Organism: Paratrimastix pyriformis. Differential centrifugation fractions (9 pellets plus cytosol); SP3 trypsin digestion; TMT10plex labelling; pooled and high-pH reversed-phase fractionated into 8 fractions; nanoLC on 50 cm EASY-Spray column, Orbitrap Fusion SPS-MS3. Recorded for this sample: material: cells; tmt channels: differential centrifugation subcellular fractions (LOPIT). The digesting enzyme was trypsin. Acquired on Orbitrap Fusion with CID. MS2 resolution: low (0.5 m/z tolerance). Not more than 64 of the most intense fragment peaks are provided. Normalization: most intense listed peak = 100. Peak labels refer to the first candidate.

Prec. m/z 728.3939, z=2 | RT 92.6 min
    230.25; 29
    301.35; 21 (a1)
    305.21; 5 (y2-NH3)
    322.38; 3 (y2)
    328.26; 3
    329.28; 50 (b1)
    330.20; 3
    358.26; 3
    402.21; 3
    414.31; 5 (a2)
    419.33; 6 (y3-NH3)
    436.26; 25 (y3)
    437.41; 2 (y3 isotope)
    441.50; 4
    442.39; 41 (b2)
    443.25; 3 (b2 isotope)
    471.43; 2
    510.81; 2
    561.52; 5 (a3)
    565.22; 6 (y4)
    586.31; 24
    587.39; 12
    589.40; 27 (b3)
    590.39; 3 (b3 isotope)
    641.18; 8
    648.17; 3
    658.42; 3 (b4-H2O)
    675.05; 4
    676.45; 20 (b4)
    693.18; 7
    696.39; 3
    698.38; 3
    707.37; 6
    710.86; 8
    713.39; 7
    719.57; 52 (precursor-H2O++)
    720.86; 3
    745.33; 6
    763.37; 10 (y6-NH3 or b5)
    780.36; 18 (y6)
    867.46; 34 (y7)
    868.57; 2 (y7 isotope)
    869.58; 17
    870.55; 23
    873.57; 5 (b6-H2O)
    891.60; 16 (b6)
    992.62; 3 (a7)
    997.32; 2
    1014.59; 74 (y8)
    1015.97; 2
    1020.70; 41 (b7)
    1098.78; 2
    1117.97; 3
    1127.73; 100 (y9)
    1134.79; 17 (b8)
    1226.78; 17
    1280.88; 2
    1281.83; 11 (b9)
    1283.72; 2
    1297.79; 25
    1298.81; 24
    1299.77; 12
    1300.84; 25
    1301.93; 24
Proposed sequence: [+229.1629]-VIFSSQENFR - 0.99
Calculated mass: 1454.7721 Da | Error: +0.8 ppm | Explained intensity: 65% | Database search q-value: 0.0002 | Protein match: Long chain acyl-CoA synthetase 7 (PAPYR_4193, A0ABQ8UP42) | Protein's organism: Paratrimastix pyriformis